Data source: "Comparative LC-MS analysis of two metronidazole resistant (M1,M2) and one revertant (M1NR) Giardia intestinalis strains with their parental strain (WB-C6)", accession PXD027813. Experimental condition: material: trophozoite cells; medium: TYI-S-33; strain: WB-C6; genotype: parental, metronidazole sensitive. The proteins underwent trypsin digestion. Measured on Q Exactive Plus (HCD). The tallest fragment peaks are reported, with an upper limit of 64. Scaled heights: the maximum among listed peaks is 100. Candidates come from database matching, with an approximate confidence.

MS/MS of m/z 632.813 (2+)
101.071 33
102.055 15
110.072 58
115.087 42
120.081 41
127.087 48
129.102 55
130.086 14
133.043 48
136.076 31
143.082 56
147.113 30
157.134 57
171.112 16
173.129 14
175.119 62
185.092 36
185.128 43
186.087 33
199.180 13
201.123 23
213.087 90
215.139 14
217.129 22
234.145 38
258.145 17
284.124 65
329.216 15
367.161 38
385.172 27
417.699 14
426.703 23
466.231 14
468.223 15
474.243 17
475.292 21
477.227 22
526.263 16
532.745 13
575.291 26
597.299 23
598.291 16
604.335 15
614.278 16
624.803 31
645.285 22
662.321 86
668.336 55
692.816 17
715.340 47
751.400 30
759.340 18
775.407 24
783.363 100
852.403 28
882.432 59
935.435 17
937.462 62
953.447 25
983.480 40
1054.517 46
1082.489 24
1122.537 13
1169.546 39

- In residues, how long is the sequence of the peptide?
  Residues: 13.

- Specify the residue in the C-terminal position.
  K, that is, lysine.

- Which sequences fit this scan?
  AAGQGEFEAGISK, probability 99%

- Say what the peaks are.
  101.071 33 imm Q
102.055 15 imm E
110.072 58 n/a
115.087 42 a2
120.081 41 imm F
127.087 48 n/a
129.102 55 y1-H2O
130.086 14 y1-NH3
133.043 48 n/a
136.076 31 n/a
143.082 56 b2
147.113 30 y1
157.134 57 n/a
171.112 16 n/a
173.129 14 n/a
175.119 62 n/a
185.092 36 n/a
185.128 43 n/a
186.087 33 n/a
199.180 13 n/a
201.123 23 n/a
213.087 90 n/a
215.139 14 n/a
217.129 22 n/a
234.145 38 y2
258.145 17 n/a
284.124 65 n/a
329.216 15 y3-H2O
367.161 38 n/a
385.172 27 n/a
417.699 14 n/a
426.703 23 n/a
466.231 14 n/a
468.223 15 n/a
474.243 17 n/a
475.292 21 y5
477.227 22 n/a
526.263 16 n/a
532.745 13 n/a
575.291 26 n/a
597.299 23 y12^2+
598.291 16 n/a
604.335 15 y6
614.278 16 n/a
624.803 31 n/a
645.285 22 n/a
662.321 86 n/a
668.336 55 n/a
692.816 17 n/a
715.340 47 n/a
751.400 30 y7
759.340 18 n/a
775.407 24 n/a
783.363 100 n/a
852.403 28 n/a
882.432 59 n/a
935.435 17 n/a
937.462 62 y9
953.447 25 n/a
983.480 40 n/a
1054.517 46 n/a
1082.489 24 n/a
1122.537 13 y11
1169.546 39 n/a

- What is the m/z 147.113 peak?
  m/z 147.113 is identified as y1, representing the last residue (K), charge 1+.